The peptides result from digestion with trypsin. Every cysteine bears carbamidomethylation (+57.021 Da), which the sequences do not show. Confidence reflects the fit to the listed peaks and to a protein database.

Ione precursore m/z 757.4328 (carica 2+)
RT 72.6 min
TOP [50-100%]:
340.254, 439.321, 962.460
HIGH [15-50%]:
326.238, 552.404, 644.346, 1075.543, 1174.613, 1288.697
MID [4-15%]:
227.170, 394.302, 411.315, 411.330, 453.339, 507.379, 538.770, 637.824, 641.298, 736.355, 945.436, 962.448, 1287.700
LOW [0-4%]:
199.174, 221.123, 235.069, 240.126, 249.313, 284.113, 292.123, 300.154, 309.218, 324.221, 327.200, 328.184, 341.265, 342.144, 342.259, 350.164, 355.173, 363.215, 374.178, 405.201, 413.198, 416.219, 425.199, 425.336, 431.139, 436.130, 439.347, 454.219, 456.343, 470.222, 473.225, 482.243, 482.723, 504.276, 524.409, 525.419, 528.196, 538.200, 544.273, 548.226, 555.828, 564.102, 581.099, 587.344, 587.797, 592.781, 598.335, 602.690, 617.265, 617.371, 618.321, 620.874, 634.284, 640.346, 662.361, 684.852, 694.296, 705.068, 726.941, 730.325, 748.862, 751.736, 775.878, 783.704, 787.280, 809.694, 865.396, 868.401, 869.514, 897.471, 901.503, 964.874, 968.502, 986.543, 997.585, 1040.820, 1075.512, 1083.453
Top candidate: IIIVLPETMSIER [high]
Precursor mass error: -5.0 ppm
Bond coverage: 7 of 12
Residues whose order the peaks leave open: T8-M9, S10-R13
Fragment ions: 504.28 is y4+, 736.36 is y6+, 865.40 is y7+, 962.46 is y8+, 1075.54 is y9+, 1174.61 is y10+, 587.80 is y10++, 1287.70 is y11+, 644.35 is y11++, 227.17 is b2+, 340.25 is b3+, 439.32 is b4+, 552.40 is b5+, 945.44 is y8-NH3+, 473.23 is y8-NH3++, 411.33 is a4+, 524.41 is a5+, 326.24 is IIV internal